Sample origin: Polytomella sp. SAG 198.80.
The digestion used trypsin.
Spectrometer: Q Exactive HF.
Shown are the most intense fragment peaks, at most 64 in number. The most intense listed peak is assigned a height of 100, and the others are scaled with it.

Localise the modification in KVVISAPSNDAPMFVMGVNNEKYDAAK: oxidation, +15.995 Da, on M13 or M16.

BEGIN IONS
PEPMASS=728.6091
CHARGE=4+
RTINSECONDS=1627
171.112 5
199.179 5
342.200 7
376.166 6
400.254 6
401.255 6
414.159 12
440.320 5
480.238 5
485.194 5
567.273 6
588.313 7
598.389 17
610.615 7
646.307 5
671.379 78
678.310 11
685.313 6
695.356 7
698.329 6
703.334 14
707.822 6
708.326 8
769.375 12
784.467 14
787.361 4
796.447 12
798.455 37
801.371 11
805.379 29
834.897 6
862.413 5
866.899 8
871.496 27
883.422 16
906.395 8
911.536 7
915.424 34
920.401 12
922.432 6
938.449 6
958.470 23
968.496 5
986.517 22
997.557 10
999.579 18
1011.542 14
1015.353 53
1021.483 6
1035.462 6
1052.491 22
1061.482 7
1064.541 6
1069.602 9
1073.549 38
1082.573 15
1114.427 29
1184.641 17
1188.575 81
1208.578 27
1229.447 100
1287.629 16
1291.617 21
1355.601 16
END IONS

The modification is placed on M16, which gives KVVISAPSNDAPMFVM[Oxidation]GVNNEKYDAAK. The evidence from y12++ at 678.310, y14++ at 801.371 and y12 at 1355.601 fits M16 and not M13.

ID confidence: very strong
Fragment annotation: {"internal-PMF": 376.166, "internal-PSND": 414.159, "b4": 440.320, "internal-PSNDA": 485.194, "y5": 567.273, "b6": 598.389, "y16+++": 610.615, "y12-CH4SO++": 646.307, "y12++": 678.310, "y6": 695.356, "y14-CH4SO++": 769.375, "y14++": 801.371, "y15-CH4SO++": 834.897, "y15++": 866.899, "y16-CH4SO++": 883.422, "y16++": 915.424, "b26+++": 922.432, "y8": 938.449, "b10": 1011.542, "y9-NH3": 1035.462, "y9": 1052.491, "b11": 1082.573, "y11": 1208.578, "y12-CH4SO": 1291.617, "y12": 1355.601}